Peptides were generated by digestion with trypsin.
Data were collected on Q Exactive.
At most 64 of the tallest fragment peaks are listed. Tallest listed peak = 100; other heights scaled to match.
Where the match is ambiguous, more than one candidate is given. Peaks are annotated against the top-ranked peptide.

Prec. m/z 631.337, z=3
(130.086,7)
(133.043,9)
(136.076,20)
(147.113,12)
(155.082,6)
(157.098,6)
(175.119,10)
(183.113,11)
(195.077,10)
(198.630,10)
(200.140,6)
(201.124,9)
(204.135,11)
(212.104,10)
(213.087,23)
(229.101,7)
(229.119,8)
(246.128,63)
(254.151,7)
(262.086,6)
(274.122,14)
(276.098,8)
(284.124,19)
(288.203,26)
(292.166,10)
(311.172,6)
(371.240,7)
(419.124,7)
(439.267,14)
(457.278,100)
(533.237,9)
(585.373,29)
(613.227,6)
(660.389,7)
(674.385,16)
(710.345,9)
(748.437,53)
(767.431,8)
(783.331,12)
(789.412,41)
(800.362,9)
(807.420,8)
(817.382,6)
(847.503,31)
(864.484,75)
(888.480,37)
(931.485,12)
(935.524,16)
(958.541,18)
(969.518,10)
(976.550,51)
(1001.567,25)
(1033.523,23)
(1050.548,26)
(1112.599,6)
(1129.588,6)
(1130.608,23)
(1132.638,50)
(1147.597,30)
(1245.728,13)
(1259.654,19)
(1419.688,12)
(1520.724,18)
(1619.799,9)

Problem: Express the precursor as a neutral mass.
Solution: 1890.989 Da, found by subtracting 1.00728 from the m/z and multiplying the difference by 3.

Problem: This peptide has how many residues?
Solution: Residue count: 18.

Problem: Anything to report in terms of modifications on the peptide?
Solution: Nope.

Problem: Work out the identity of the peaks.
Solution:
147.113 y1
204.135 y2
457.278 y5
585.373 y6
748.437 y7
847.503 y8
976.550 y9
1132.638 y11
1245.728 y12
212.104 b2
817.382 b8
130.086 y1-NH3
958.541 y9-H2O
195.077 b2-NH3
800.362 b8-NH3
254.151 internal-PGV
311.172 internal-PGVG
533.237 internal-PGTNY
136.076 Imm-Y

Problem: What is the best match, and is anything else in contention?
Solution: {"NPGTNYLGVEVYKPGVGK": 0.99}
Another precursor seems to contribute: C[+57.0215]IVTC[+57.0215]EELVDEKEIR/3 at m/z 631.64, with y1 175.119, b2 274.122, y2 288.203, y5 674.385, y6 789.412, y7 888.480, y8 1001.567, y9 1130.608, y10 1259.654, y11 1419.688, y12 1520.724, y13 1619.799